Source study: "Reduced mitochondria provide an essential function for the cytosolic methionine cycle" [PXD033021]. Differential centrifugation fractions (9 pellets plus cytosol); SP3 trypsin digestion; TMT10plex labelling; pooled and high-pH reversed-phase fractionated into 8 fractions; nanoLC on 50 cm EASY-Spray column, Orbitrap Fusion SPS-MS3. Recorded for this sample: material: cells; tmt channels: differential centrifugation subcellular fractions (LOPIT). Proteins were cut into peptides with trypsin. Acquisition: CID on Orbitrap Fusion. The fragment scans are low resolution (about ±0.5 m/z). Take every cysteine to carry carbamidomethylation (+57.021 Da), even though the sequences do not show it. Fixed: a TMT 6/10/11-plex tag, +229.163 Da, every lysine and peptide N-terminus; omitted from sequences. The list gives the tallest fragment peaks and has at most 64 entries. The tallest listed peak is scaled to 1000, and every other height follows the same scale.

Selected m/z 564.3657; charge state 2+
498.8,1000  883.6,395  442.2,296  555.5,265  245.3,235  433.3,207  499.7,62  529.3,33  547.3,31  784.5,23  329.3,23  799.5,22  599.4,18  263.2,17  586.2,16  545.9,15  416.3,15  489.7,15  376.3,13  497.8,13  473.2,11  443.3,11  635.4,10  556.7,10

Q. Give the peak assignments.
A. 245.3 [y2 +IL], 799.5 [y8], 329.3 [b1 +V], 529.3 [b3 +SL], 784.5 [b6 +GPT], 883.6 [b7 +V], 555.5 [parent-H2O^2]

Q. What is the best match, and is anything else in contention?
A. VSLGPTVIL (99%)